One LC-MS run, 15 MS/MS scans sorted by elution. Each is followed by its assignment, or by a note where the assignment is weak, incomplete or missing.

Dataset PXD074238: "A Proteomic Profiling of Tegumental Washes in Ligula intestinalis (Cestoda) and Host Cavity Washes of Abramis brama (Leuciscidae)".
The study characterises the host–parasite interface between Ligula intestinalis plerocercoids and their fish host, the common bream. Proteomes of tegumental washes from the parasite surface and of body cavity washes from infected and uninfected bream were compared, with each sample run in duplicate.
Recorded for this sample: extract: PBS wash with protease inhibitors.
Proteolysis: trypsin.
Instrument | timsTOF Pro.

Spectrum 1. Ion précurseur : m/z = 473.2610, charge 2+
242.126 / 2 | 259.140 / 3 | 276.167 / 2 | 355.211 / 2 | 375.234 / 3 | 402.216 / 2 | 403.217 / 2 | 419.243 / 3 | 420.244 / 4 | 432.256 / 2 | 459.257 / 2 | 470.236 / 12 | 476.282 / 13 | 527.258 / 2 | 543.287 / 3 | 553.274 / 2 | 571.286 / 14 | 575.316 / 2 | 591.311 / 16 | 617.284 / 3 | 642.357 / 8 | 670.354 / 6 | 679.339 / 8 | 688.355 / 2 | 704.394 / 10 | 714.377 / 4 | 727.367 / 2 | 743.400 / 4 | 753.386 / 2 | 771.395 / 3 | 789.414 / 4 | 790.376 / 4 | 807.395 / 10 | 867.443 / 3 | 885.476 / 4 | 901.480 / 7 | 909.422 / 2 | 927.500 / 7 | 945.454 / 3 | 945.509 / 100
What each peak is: precursor = 945.509; y5 = 591.311; b5 = 571.286; y4 = 476.282; b4 = 470.236; y6 = 704.394; a6 = 642.357; b6 = 670.354; a7 = 743.400; b7 = 771.395; y2-NH3 = 259.140; y3 = 375.234; a5 = 543.287; b5-H2O = 553.274; y2 = 276.167; b3 = 355.211; y4-NH3 = 459.257; b2 = 242.126; b7-H2O = 753.386
Peptide call: [+27.9949]-GRIDTVTR
Estimated confidence: fairly high
Close rivals: none
Modifications: formylation on the N-terminus | Formula: C38H68N14O14 | Matched intensity: 73%

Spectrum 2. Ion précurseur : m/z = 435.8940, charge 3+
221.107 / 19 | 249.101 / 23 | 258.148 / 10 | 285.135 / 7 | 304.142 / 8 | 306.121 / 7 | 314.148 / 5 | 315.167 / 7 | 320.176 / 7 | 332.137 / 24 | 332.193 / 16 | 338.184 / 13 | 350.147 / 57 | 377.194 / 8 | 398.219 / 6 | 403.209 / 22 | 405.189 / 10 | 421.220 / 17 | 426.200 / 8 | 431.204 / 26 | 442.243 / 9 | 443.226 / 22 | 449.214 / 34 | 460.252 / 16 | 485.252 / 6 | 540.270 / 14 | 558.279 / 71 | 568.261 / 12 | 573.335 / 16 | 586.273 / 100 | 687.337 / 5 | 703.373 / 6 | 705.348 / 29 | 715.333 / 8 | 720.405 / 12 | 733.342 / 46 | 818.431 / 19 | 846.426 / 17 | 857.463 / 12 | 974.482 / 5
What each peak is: none made
Peptide call: no reliable match

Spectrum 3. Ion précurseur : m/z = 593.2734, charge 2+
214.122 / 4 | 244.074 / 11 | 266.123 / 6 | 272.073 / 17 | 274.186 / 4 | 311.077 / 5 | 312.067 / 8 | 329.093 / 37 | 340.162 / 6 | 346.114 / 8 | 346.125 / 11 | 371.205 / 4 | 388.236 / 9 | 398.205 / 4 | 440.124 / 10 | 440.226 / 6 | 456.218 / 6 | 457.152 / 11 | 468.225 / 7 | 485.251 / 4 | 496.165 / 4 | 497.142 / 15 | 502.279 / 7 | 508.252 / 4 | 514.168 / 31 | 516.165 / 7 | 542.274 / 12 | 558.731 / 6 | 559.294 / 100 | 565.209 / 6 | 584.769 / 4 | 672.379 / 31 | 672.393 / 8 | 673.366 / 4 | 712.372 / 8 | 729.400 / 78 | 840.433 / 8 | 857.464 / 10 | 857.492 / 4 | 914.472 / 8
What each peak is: y5 = 559.294; y7 = 729.400; b3 = 329.093; b5 = 514.168; y6 = 672.379; b2 = 272.073; b5-NH3 = 497.142; y5-NH3 = 542.274; b4 = 457.152; a2 = 244.074; b4-NH3 = 440.124; y8 = 857.464; y3 = 388.236; y9 = 914.472; y7-NH3 = 712.372; y8-NH3 = 840.433; b3-NH3 = 312.067; y4 = 502.279; b3-H2O = 311.077; y3-NH3 = 371.205; b5-H2O = 496.165; y4-NH3 = 485.251; y2 = 274.186; precursor-NH3^2 = 584.769
Peptide call: C[+57.0215]Q[-17.0265]GQGLGNNVR
Estimated confidence: medium
Close rivals: none

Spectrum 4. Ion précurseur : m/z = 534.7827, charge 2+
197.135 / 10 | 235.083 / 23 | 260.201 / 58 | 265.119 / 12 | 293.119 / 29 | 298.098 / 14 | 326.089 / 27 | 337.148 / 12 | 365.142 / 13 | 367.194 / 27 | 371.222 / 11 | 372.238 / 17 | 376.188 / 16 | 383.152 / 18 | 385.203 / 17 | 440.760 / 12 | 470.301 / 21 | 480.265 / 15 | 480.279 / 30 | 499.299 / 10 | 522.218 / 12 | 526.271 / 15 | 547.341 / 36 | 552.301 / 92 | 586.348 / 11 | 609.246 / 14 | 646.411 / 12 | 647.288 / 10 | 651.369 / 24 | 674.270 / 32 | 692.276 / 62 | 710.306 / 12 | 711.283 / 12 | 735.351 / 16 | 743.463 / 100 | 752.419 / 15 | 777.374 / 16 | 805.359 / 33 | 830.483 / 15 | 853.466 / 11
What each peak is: y7 = 743.463; b6-H2O = 692.276; y5 = 547.341; b7-H2O = 805.359; b2 = 326.089; y7^2 = 372.238; precursor-NH3^2 = 526.271; b5 = 609.246; a2 = 298.098; b4 = 522.218; b6 = 710.306; y6 = 646.411; y8^2 = 440.760
Peptide call: [+27.9949]-C[+57.0215]HPVSTLVK
Estimated confidence: fairly high
Close rivals: none
Modifications: formylation on the N-terminus and carbamidomethylation on C1 | Formula: C46H77N13O14S | Matched intensity: 39%

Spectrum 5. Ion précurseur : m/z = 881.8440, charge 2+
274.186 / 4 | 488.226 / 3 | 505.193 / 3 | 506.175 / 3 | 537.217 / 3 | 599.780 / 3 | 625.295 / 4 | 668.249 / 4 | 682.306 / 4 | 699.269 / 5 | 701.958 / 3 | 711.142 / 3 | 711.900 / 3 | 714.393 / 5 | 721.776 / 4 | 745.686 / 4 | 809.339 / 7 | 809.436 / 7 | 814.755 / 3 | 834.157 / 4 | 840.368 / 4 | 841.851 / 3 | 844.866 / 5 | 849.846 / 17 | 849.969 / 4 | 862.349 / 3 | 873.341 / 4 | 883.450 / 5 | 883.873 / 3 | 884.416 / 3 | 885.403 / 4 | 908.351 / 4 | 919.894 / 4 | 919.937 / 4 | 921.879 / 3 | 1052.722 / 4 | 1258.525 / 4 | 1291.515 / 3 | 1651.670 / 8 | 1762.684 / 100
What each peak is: precursor-NH3^2 = 873.341; y9 = 1258.525; b5 = 668.249; y5 = 625.295; b4 = 505.193; y4 = 488.226
Peptide call: YM[+15.9949]GHYYC[+57.0215]FHGHQF
Estimated confidence: medium
Close rivals: YMGH[+15.9949]YYC[+57.0215]FHGHQF (very low)
The peaks do not settle the modification site.

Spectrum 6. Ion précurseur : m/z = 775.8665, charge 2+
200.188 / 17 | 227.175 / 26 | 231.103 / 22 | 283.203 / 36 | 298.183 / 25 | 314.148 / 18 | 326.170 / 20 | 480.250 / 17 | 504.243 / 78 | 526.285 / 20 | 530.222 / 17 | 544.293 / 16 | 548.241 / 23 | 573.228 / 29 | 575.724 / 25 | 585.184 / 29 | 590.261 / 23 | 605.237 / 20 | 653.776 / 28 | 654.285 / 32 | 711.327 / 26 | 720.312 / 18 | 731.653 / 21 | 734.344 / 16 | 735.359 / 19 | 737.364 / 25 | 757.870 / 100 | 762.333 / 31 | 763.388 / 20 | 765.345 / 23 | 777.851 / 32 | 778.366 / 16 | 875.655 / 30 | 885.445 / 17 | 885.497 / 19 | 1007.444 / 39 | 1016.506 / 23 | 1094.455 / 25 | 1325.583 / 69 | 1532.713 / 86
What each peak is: y4 = 504.243; y9 = 1007.444; y12-NH3^2 = 654.285; y12-H2O^2 = 653.776; b2 = 227.175; b5-H2O = 526.285; y6 = 734.344; b5 = 544.293
Peptide call: LLTESGSEMVEAER
Estimated confidence: low
Close rivals: none

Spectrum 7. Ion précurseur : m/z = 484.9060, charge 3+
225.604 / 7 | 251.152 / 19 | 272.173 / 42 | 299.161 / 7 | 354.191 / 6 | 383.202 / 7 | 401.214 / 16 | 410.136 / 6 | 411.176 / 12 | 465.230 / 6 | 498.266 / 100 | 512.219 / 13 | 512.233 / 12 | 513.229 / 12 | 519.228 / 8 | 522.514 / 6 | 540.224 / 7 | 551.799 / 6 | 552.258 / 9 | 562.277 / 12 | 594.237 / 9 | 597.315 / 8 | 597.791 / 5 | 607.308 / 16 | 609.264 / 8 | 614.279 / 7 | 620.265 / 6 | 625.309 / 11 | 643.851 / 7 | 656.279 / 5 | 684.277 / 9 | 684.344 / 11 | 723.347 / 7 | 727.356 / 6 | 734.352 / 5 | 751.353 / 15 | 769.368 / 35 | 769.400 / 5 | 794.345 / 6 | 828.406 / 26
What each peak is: none made
Peptide call: unidentified

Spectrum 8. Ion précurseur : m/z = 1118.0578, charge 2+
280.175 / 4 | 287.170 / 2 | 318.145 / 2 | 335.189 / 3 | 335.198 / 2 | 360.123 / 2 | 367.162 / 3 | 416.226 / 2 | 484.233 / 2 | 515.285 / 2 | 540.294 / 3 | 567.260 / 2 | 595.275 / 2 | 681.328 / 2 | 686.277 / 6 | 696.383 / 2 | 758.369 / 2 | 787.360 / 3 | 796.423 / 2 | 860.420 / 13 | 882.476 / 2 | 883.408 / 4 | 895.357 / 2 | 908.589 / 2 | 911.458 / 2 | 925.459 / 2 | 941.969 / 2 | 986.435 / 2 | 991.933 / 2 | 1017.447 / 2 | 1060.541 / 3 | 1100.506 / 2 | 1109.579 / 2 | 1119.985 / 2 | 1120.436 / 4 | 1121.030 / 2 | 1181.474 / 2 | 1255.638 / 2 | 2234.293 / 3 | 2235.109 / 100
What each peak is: precursor = 2235.109; y19^2 = 1060.541; b8 = 882.476
Peptide call: DVKPVTEIQQNGSDFTITSK[+27.9949]
Estimated confidence: very low
Close rivals: [+27.9949]-DVKPVTEIQQNGSDFTITSK (very low); DVKPVTEIQQNGS[+27.9949]DFTITSK (very low)
The peaks do not settle the modification site.

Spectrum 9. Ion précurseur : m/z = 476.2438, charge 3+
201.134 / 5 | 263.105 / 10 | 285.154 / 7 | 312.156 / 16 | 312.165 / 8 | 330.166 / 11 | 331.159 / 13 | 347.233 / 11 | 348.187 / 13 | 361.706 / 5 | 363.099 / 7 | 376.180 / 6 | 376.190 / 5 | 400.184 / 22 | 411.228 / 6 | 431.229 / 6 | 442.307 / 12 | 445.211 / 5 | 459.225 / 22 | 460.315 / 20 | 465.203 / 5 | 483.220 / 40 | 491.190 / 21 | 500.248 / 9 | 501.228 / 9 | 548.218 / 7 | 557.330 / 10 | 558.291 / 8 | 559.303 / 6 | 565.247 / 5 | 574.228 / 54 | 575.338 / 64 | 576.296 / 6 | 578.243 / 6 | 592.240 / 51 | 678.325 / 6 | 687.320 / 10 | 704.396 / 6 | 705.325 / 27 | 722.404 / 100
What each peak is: none made
Peptide call: not identified

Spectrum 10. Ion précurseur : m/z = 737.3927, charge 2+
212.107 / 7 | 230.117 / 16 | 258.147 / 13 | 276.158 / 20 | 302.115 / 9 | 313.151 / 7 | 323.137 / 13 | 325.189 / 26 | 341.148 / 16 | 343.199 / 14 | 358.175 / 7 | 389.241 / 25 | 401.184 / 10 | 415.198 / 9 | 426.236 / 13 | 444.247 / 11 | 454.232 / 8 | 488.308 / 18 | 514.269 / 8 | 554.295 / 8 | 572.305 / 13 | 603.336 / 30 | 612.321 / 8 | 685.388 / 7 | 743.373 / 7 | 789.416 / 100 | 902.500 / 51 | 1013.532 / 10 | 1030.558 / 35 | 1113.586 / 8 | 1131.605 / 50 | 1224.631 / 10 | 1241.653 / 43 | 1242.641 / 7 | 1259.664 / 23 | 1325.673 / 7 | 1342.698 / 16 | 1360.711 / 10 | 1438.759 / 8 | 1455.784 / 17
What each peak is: y6 = 789.416; y9 = 1131.605; y10-H2O = 1241.653; y5 = 603.336; b3-H2O = 325.189; y3 = 389.241; y10 = 1259.664; y2 = 276.158; y4 = 488.308; y11-H2O = 1342.698; b3 = 343.199; y2-H2O = 258.147; internal VWD = 401.184; y11 = 1360.711; internal WD = 302.115; y9-H2O = 1113.586; internal WDVI = 514.269; y10-NH3 = 1242.641; b6 = 685.388
Peptide call: LTQSK[+27.9949]VWDVIEK
Estimated confidence: low
Close rivals: LTQS[+27.9949]KVWDVIEK (very low)
The peaks do not settle the modification site.

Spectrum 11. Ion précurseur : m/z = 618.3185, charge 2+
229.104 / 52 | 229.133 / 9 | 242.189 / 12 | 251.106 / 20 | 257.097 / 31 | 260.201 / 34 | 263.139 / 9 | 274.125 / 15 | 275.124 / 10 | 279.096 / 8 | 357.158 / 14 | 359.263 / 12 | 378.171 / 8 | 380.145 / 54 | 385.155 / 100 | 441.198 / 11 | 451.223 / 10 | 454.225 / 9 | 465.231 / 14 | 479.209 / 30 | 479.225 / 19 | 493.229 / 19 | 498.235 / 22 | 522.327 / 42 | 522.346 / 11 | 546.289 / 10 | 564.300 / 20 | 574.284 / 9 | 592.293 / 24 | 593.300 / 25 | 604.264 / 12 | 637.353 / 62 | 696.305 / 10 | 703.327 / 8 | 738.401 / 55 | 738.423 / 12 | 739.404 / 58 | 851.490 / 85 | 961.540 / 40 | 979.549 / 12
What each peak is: b3 = 385.155; y7 = 851.490; y5 = 637.353; y6 = 738.401; internal TDY = 380.145; a2 = 229.104; y4 = 522.327; y8-H2O = 961.540; y2 = 260.201; b2 = 257.097; b4 = 498.235; internal LTDY = 493.229; a3 = 357.158; y8 = 979.549; y3 = 359.263; b6-H2O = 696.305; internal YV = 263.139; internal DY = 279.096
Peptide call: C[+39.9949]LQLTDYVIK
Estimated confidence: medium
Close rivals: none

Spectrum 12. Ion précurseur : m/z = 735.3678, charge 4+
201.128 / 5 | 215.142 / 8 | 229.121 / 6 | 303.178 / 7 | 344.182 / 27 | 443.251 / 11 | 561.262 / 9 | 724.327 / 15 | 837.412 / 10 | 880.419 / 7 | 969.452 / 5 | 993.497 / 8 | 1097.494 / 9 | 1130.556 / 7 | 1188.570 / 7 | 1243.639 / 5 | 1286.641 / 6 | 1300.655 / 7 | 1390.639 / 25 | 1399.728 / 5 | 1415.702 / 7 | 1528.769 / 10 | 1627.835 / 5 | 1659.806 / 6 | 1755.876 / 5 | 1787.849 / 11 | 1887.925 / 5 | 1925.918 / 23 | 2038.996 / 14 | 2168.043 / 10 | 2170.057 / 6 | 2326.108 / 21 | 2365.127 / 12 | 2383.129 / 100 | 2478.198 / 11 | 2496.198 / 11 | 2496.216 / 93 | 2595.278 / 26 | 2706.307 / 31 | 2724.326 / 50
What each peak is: y22 = 2383.129; y23 = 2496.216; y25 = 2724.326; y25-H2O = 2706.307; b3 = 344.182; y24 = 2595.278; y17 = 1925.918; y21 = 2326.108; y18 = 2038.996; y22-H2O = 2365.127; b4 = 443.251; y23-H2O = 2478.198; y15^2 = 837.412; y19 = 2168.043
Peptide call: TIEVIGGTELHDATIHGVEMLYAAQRN
Estimated confidence: fairly high
Close rivals: none
Modifications: none | Formula: C127H204N36O42S | Matched intensity: 68%

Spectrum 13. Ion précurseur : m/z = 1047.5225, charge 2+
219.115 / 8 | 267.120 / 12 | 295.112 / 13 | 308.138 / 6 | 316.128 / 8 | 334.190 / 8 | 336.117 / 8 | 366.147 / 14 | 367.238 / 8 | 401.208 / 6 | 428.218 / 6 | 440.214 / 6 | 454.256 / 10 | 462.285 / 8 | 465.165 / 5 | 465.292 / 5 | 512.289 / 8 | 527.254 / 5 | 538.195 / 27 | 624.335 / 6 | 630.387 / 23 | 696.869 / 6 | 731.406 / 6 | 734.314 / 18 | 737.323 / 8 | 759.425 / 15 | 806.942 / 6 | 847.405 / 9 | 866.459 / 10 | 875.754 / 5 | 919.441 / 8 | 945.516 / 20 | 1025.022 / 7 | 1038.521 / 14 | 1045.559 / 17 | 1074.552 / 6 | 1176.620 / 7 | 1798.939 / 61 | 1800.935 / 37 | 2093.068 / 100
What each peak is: y6 = 630.387; y8 = 945.516; y7 = 759.425; precursor-H2O^2 = 1038.521; b2 = 295.112; a2 = 267.120; b9 = 919.441
Peptide call: YMNSGPVVAMVWEGLN[+0.9840]VVK
Estimated confidence: low
Close rivals: none

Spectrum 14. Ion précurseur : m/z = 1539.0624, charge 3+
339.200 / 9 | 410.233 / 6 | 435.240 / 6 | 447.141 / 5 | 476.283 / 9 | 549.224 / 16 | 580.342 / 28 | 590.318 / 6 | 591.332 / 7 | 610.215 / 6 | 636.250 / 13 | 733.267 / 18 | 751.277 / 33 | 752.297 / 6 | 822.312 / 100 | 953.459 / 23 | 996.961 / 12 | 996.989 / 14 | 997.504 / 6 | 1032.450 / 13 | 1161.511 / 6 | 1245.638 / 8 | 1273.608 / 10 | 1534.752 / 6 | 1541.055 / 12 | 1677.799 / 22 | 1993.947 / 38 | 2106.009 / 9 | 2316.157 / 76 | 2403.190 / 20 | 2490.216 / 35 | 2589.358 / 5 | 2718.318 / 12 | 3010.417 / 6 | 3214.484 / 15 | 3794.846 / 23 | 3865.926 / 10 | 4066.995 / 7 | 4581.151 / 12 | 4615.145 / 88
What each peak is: b7 = 822.312; y20 = 2316.157; y22 = 2490.216; b6 = 751.277; y16^2 = 953.459; y14 = 1677.799; y21 = 2403.190; b6-H2O = 733.267; b4 = 549.224; y28 = 3214.484; b9 = 1032.450; b5 = 636.250; y24 = 2718.318; y17^2 = 996.961; b11 = 1273.608; y4 = 476.283; internal PLQ = 339.200; y18 = 2106.009; y36 = 4066.995; y5 = 590.318; y26 = 3010.417
Peptide call: [+27.9949]-IYEDSDAPLQLKGFYEEVSSPLLSEVNFHYPDNTVNSLTR
Estimated confidence: low
Close rivals: none

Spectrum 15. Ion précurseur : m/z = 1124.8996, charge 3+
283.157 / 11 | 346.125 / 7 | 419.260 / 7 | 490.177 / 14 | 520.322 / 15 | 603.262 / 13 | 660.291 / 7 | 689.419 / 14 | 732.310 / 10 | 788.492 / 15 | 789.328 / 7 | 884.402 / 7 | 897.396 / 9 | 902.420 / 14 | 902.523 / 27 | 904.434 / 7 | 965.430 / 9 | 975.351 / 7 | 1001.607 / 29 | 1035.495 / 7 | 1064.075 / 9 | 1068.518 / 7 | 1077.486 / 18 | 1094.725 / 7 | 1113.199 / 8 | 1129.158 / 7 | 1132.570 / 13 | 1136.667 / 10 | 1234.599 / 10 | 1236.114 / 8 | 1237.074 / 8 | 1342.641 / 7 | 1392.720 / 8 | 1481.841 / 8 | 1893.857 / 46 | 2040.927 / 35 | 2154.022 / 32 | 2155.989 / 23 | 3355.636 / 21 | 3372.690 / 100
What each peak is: none made
Peptide call: not identified